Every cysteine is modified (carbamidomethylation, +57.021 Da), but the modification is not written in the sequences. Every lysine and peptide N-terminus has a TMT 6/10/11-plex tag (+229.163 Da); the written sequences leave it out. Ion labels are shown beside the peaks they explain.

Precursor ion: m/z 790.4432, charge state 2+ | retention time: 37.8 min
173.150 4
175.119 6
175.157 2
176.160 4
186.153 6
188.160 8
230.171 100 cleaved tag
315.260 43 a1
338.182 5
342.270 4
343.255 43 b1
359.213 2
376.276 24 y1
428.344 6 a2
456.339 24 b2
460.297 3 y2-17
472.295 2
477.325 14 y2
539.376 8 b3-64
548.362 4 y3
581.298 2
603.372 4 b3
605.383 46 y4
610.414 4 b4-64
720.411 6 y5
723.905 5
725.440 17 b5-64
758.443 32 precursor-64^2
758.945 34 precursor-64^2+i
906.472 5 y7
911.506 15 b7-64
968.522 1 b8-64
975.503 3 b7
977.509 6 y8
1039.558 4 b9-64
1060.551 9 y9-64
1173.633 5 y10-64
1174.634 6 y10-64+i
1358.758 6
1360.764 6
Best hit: ILM[Oxidation]ADADGATK (near certain, 99%)
Modifications: oxidation on M3; Formula: C62[13C]8H120N14[15N]2O22S; Share of listed intensity explained: 88%; Bonds covered: 9 of 10; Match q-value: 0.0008; Source protein: Dolichyl-phosphate beta-glucosyltransferase (Alg5, Q9DB25); Location: 159-169; Observed mass: 1578.872 Da; Order not shown by the fragments: D5-A6

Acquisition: Sampled organism(s): Mus musculus. The sample: strain: C57BL/6 background; material: tibialis anterior muscle; health: mixed: healthy and Duchenne muscular dystrophy models; time: 80 weeks of age; multiplexed genotypes: wild type, mdx, mdx52 (3 mice each); fraction: IEF fraction 29. Proteins were cut into peptides with trypsin. MS2 spectra: HCD, acquired on Q Exactive.